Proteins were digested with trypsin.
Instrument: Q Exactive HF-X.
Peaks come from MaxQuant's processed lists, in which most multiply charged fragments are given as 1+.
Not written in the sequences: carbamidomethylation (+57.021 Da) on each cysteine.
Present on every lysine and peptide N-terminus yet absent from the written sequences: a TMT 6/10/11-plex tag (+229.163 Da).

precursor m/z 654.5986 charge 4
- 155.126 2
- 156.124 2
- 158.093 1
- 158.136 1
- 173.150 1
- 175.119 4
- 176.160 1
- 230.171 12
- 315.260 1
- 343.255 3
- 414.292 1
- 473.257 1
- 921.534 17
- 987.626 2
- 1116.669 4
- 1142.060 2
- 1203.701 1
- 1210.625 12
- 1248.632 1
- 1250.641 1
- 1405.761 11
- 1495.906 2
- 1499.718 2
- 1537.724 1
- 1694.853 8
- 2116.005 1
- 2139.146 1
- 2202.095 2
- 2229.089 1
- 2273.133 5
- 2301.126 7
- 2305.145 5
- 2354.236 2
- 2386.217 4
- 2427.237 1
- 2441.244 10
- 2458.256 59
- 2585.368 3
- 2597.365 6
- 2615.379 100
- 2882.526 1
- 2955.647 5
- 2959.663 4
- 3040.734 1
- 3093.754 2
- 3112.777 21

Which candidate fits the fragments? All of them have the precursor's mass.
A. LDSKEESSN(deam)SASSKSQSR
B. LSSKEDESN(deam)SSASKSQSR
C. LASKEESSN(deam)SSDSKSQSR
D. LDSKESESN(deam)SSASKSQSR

The answer is LASKEESSN(deam)SSDSKSQSR, option C.

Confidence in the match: 98%
Explained peaks:
175.12	y1 +R
921.53	y6
1210.63	y9 +SSD
1499.72	y12 +SSN(deam)
2202.10	y16
2273.13	y17 +A
343.26	b1 +L
414.29	b2 +A
987.63	b5 +SKE
1116.67	b6 +E
1203.70	b7 +S
1405.76	b9 +SN(deam)
1694.85	b12 +SSD
2139.15	b14 +SK
2354.24	b16 +SQ
158.09	y1-17
315.26	a1
2615.38	precursor
230.17	cleaved tag